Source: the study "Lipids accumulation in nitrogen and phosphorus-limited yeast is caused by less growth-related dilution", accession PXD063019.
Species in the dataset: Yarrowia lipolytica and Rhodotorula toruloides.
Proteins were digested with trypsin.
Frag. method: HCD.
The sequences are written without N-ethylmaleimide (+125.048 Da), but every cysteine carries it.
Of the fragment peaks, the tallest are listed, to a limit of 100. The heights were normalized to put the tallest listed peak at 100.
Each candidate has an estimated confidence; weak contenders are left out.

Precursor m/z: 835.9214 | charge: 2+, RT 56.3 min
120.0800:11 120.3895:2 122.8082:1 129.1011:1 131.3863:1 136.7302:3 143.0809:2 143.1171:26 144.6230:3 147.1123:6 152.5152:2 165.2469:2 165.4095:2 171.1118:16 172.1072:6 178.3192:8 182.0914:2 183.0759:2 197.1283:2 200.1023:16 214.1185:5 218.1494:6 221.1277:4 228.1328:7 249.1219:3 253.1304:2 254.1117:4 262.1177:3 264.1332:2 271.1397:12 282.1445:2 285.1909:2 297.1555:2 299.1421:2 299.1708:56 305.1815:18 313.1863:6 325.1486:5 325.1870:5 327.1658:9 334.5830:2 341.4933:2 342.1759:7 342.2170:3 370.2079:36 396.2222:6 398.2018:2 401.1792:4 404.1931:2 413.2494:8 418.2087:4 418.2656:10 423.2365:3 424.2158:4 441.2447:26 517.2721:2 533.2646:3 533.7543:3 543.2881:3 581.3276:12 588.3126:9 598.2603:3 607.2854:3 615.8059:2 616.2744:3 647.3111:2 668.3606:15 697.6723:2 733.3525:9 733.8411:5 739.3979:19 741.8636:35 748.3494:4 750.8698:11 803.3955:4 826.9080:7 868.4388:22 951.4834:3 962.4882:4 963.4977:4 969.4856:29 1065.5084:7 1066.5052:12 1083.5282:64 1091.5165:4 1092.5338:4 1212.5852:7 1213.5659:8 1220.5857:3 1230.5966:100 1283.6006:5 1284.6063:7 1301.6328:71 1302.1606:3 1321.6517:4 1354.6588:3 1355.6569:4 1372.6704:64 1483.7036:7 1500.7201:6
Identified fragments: y11 (1230.5966); y12 (1301.6328); y10 (1083.5282); y13 (1372.6704); b3 (299.1708); b4 (370.2079); y14-H2O(2+) (741.8636); y9 (969.4856); b5 (441.2447); a2 (143.1171); y8 (868.4388); y7 (739.3979); y3 (305.1815); int. QA (200.1023); b2 (171.1118); y6 (668.3606); y10-NH3 (1066.5052); int. QAA (271.1397); y5 (581.3276); y14(2+) (750.8698); imm. F (120.0800); y4 (418.2656); b6 (588.3126); a5 (413.2494); y11-NH3 (1213.5659); y12-NH3 (1284.6063); y14-NH3 (1483.7036); int. VQ (228.1328); y11-H2O (1212.5852); precursor-H2O(2+) (826.9080); y10-H2O (1065.5084); y14 (1500.7201); y2 (218.1494); int. QA-CO (172.1072); y1 (147.1123); y13-H2O 13C (1355.6569); b5-NH3 (424.2158); b8 (803.3955); int. QAAF (418.2087); y13-H2O (1354.6588); y9-H2O (951.4834); y10-H2O(2+) (533.2646); y11-NH3(2+) (607.2854); y10-NH3(2+) (533.7543); b5-H2O (423.2365); int. FN (262.1177); int. AAFN (404.1931); y11(2+) (615.8059); b3-NH3 (282.1445); int. AA (143.0809); y1-H2O (129.1011)
Proposed sequence: AVQAAFNTEASYLSAK, 0.99
Modified residues: none | Formula: C74H115N19O25 | Explained intensity: 83% | Precursor neutral mass: 1669.828 Da